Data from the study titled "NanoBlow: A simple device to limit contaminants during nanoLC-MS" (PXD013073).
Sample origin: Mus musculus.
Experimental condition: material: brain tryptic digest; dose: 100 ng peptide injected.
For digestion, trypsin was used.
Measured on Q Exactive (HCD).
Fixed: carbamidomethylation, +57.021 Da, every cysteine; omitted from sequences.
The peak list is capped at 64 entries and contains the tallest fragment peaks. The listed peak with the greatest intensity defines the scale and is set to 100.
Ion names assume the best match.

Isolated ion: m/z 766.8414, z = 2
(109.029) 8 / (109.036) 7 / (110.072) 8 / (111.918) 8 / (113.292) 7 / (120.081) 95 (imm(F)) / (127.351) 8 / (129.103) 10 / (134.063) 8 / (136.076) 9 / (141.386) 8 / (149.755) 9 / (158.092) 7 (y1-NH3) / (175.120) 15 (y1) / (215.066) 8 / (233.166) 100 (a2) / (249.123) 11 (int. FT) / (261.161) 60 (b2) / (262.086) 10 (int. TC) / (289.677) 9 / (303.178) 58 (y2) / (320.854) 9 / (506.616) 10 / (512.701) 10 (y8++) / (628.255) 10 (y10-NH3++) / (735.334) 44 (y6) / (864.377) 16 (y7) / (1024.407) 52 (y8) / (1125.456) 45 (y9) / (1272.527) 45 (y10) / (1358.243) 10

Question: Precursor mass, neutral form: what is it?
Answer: 1531.668 Da = 2 × (m/z − 1.00728).

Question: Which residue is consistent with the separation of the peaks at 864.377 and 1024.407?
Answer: The gap amounts to 160.030; the matching residue is cysteine (C) with carbamidomethylation at residue mass 160.031.

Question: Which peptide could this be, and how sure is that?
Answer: FLFTCETESDQR
Assignment confidence: 99%
Runners-up: nothing close